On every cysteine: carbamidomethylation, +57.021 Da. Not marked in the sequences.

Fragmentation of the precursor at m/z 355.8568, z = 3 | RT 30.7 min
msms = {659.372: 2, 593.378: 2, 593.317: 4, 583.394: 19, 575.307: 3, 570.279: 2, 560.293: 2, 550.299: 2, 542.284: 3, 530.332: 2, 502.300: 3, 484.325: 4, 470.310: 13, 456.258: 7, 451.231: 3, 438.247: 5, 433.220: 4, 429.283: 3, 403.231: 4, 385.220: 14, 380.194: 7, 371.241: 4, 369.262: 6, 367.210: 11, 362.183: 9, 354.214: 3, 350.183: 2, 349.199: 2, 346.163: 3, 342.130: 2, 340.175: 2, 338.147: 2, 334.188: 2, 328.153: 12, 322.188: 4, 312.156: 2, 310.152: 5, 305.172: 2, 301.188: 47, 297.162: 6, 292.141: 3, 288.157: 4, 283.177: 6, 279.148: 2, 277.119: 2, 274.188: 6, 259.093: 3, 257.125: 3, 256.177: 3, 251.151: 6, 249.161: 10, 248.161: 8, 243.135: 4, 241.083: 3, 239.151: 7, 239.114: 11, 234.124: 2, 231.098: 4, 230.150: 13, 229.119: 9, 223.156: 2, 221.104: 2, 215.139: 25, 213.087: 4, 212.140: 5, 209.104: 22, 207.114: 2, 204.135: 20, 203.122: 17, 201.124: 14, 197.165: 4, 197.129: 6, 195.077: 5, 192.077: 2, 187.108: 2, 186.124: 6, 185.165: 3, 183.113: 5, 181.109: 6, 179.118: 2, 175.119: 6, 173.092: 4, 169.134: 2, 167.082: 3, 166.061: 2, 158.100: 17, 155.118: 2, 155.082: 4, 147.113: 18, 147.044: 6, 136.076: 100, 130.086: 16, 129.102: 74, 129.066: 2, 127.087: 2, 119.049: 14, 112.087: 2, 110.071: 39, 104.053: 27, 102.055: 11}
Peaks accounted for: 102.055 (Imm-E) | 104.053 (Imm-M) | 110.071 (Imm-H) | 129.102 (y1-H2O) | 130.086 (y1-NH3) | 147.113 (y1) | 203.122 (a2) | 230.150 (y2-H2O) | 248.161 (y2) | 288.157 (y5-H2O^2) | 292.141 (internal AHT-H2O) | 297.162 (y5^2) | 310.152 (internal AHT) | 322.188 (internal LHA) | 346.163 (internal HAH) | 350.183 (prec-NH3^3) | 362.183 (internal ELH-H2O) | 367.210 (y3-H2O) | 380.194 (internal ELH) | 385.220 (y3) | 438.247 (y4-H2O) | 451.231 (internal ELHA) | 456.258 (y4) | 575.307 (y5-H2O) | 593.317 (y5)
Candidate sequences: {"MVELHAHTK": "99%"}
Modifications: none
Calculated mass: 1064.5437 Da
Precursor error: +4.6 ppm
Backbone bonds with an ion: 5 of 8
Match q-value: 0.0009
Neutral mass: 1064.549 Da

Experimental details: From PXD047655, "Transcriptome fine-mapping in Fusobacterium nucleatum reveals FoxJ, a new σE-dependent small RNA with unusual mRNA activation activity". The origin of the sample is Fusobacterium nucleatum subsp. nucleatum ATCC 23726. The sample: strain: ATCC 23726; material: cells; genome: NZ_CP028109.1. The digesting enzyme was trypsin. Setup: Orbitrap Fusion, HCD.